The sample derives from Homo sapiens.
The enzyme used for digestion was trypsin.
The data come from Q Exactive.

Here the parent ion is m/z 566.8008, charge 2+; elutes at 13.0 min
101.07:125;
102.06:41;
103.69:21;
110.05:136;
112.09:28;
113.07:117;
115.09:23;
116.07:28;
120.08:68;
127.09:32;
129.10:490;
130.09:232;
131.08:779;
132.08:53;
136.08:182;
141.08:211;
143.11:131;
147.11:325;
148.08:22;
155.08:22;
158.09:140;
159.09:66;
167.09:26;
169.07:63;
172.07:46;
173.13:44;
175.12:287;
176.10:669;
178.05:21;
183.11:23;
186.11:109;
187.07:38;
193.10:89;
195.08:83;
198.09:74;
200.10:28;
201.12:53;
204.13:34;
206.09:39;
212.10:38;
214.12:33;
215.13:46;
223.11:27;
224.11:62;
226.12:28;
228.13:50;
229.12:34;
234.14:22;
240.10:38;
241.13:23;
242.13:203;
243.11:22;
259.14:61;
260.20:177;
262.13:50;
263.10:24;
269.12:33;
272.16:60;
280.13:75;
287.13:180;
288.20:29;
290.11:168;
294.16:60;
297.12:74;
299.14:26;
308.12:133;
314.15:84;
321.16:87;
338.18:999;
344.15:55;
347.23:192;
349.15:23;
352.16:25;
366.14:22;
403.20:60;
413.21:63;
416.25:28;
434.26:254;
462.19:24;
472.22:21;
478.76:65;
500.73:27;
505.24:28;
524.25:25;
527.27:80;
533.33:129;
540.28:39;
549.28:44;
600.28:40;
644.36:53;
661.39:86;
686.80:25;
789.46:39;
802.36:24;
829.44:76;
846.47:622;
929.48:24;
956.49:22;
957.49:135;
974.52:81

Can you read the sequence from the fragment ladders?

Charge 2+ and m/z 566.8008 put the neutral mass of the precursor at 1131.587 Da.

Here is the y series, read from the C-terminus and starting from water plus a proton (19.018):
y1 147.11: +128.09 = K
y2 260.20: +113.09 = L/I
y3 347.23: +87.03 = S
y4 434.26: +87.03 = S
y5 533.33: +99.07 = V
y6 661.39: +128.06 = Q
y7 789.46: +128.07 = Q
y8 846.47: +57.01 = G
y9 974.52: +128.05 = Q
What remains between the final y ion and the whole peptide (MH+)? 158.07 = T with the terminal +57.02

b series | from N-terminus | start H+ (1.007):
b ion 287.13: +286.12 = a gap, left open
b ion 344.15: +57.02 = G
b ion 472.22: +128.07 = Q
b ion 600.28: +128.06 = Q

The peptide comes out as (+57.02)-TQGQQVSSLK, calculated mass 1131.588 Da. The masses do not tell L from I, so that choice is not read from the ladders.

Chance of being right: 0.90
Assigned peaks:
| m/z | ion |
|---|---|
| 147.11 | y1 |
| 260.20 | y2 |
| 347.23 | y3 |
| 434.26 | y4 |
| 533.33 | y5 |
| 661.39 | y6 |
| 789.46 | y7 |
| 846.47 | y8 |
| 974.52 | y9 |
| 287.13 | b2 |
| 344.15 | b3 |
| 472.22 | b4 |
| 600.28 | b5 |
| 130.09 | y1-NH3 |
| 416.25 | y4-H2O |
| 644.36 | y6-NH3 |
| 829.44 | y8-NH3 |
| 957.49 | y9-NH3 |
| 478.76 | y9-H2O++ |
| 269.12 | b2-H2O |
| 131.08 | a1 |
| 259.14 | a2 |
| 314.15 | internal QGQ |
| 413.21 | internal GQQV |
| 101.07 | Q immonium |